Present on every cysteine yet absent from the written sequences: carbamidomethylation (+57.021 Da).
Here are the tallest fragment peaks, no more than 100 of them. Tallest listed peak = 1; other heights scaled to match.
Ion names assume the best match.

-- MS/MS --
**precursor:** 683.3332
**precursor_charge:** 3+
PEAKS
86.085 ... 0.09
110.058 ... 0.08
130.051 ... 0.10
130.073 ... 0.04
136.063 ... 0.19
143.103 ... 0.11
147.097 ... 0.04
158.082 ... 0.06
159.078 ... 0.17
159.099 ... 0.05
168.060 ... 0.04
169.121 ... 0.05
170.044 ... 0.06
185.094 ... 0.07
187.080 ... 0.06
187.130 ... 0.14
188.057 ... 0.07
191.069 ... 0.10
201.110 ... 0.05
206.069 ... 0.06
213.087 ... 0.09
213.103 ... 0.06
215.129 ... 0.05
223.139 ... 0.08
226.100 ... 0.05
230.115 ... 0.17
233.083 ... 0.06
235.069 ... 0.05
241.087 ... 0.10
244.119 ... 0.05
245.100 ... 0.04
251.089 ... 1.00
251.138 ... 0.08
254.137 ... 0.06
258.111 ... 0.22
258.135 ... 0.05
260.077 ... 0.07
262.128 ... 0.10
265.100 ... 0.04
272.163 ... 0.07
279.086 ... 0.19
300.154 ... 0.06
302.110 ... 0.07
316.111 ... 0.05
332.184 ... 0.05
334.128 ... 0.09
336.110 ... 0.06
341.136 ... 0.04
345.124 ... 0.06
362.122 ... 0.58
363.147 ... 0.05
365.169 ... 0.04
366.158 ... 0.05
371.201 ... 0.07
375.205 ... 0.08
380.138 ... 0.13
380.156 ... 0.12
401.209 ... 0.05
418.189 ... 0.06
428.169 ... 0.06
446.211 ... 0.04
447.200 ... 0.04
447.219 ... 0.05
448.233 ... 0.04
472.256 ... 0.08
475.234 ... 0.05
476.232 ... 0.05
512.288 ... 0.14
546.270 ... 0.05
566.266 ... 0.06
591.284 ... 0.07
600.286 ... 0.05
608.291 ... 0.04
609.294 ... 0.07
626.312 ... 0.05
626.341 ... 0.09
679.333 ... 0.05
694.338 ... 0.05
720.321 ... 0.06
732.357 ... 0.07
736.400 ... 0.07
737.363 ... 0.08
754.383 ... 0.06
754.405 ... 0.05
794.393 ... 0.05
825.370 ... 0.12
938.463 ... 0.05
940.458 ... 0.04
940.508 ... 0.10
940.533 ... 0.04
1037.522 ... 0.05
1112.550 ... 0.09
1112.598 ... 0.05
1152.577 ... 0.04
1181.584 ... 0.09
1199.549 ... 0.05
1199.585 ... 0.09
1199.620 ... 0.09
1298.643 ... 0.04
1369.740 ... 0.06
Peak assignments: y4 512.288, y6 +QN 754.383, y10 1112.550, y11 +S 1199.549, y11^2+ 600.286, y12 +V 1298.643, b3 +DYT 380.138, y5-NH3 609.294, y6-NH3 737.363, y9-H2O 1037.522, y11-H2O^2+ 591.284
Possible peptides:
1. DYTIWAVSGDSVQNHIDK: high
Elemental formula: C90H134N24O31
Share of listed intensity explained: 10%
Bond coverage: 6 of 17
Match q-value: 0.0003
Source protein: Lichenan-specific phosphotransferase enzyme IIB component (licB, P46318)
Protein positions: 30-47
Neutral mass: 2046.978 Da
Order not fixed by the main ion series: D1-T3, I4-A6, G9-V12, Q13-N14, H15-K18

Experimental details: The sample originates from Bacillus subtilis. The sample: extract: phosphopeptide enrichment. The digest was prepared with trypsin. Instrument for these spectra: TripleTOF 5600.